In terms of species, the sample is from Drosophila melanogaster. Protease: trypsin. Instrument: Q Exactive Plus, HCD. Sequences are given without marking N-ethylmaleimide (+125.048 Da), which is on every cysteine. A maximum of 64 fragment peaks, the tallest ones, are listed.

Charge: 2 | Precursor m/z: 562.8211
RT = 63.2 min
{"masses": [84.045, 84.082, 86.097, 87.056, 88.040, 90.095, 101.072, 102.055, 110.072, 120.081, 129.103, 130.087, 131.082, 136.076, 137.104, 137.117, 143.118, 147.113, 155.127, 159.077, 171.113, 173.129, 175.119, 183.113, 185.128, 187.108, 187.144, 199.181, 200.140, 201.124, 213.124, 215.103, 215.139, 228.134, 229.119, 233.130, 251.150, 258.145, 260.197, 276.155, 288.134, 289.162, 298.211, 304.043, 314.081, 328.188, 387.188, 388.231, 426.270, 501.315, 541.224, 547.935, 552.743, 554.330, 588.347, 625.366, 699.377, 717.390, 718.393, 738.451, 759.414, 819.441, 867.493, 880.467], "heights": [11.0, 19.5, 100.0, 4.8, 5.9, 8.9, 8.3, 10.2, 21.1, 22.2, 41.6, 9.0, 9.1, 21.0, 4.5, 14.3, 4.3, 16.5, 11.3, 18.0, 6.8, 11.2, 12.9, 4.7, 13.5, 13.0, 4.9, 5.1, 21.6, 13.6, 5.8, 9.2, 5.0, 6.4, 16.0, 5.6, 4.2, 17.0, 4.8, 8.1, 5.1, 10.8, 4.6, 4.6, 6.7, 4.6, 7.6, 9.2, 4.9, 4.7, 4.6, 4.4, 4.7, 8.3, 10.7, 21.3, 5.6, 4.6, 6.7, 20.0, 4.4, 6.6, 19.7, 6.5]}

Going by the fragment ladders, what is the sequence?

The precursor sits at m/z 562.8211 with charge 2+, so the neutral mass is 1123.628 Da.

y-ion ladder, read starting at the C-terminus, from H2O plus a proton (19.018):
y1 185.128: +166.110 = R(+10.01)
y2 298.211: +113.083 = L/I
y3 426.270: +128.059 = Q
y4 554.330: +128.060 = Q
y5 625.366: +71.036 = A
y6 738.451: +113.085 = L/I
y7 867.493: +129.042 = E
MH+ exceeds the last y ion by 257.14, corresponding to perhaps E + K, or R + T (order unknown)

Stepping through the b ions from the N-terminus, beginning from a proton (1.007):
b2 159.077: +158.070 = perhaps A + S, or G + T (order unknown)
b3 258.145: +99.068 = V
b4 387.188: +129.043 = E

From these steps alone: [gap 158.070]VELAQQLR(+10.01). Mass does not tell L from I, so L stands for either.

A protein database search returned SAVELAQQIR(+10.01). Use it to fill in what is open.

The gap of 158.070 is SA, calculated 158.069.
The whole peptide comes to 1123.622 Da, against 1123.628 measured.

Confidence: 0.99
Peak annotations: 84.045 (E-H2O immonium), 86.097 (L/I immonium), 101.072 (Q immonium), 102.055 (E immonium), 131.082 (a2+), 159.077 (b2+), 185.128 (y1+), 258.145 (b3+), 298.211 (y2+), 387.188 (b4+), 426.270 (y3+), 554.330 (y4+), 625.366 (y5+), 738.451 (y6+), 867.493 (y7+)